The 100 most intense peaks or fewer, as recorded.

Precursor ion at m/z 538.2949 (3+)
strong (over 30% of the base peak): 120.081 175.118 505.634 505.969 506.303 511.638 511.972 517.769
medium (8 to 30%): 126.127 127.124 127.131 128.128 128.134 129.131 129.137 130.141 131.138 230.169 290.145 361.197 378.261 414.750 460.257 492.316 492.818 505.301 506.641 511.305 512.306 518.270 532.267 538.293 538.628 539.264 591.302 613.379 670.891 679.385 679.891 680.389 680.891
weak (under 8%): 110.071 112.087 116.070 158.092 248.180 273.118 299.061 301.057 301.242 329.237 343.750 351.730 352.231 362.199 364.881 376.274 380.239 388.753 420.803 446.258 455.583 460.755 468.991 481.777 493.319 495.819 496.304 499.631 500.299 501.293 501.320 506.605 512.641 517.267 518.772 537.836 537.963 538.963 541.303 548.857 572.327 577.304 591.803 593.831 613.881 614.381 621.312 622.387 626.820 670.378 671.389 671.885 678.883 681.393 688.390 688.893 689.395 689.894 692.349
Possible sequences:
1) [TMT6plex]-VK[TMT6plex]S[Phospho]IDLEDR - high, 99%
Formula: C61[13C]8H120N15[15N]2O24P
Theoretical neutral mass: 1611.8639 Da
Matched intensity: 52%
Bonds covered: 5 of 8
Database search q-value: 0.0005
Protein: Acyl-CoA-binding domain-containing protein 5A (acbd5a, Q502L1)
Taxon: Danio rerio
Neutral mass: 1611.863 Da
Order not fixed by the main ion series: S3-D5, L6-E7
Peak annotations: 112.09 = imm(R-NH3); 126.13 = reporter ion; 127.12 = reporter ion; 127.13 = reporter ion; 128.13 = reporter ion; 128.13 = reporter ion; 129.13 = reporter ion; 129.14 = reporter ion; 130.14 = reporter ion; 131.14 = reporter ion; 158.09 = y1-NH3; 175.12 = y1; 230.17 = cleaved tag; 273.12 = y2-NH3; 290.15 = y2; 301.24 = a1; 329.24 = b1; 343.75 = b2^2+; 378.26 = b3-H3PO4^2+; 492.32 = b5-H3PO4^2+; 492.82 = b5-H3PO4^2+ M+1; 493.32 = b5-H3PO4^2+ M+2; 505.63 = parent-H3PO4^3+; 505.97 = parent-H3PO4^3+ M+1; 506.30 = parent-H3PO4^3+ M+2; 506.64 = parent-H3PO4^3+ M+3; 532.27 = y4; 538.29 = parent^3+; 538.63 = parent^3+ M+1; 538.96 = parent^3+ M+2; 541.30 = b5^2+; 548.86 = b6-H3PO4^2+; 593.83 = y8-H3PO4^2+; 613.38 = b7-H3PO4^2+; 613.88 = b7-H3PO4^2+ M+1; 614.38 = b7-H3PO4^2+ M+2; 670.89 = b8-H3PO4^2+; 671.39 = b8-H3PO4^2+ M+1; 671.89 = b8-H3PO4^2+ M+2

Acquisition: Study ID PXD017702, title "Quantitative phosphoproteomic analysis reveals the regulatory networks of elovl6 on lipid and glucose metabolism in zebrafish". The sample was sourced from Danio rerio. Sample conditions: material: liver; extract: IMAC phosphopeptide enrichment; tmt mix: wild type and elovl6 knockout livers. Proteins were digested with trypsin. Tandem mass spectra were obtained on Q Exactive Plus by means of HCD fragmentation.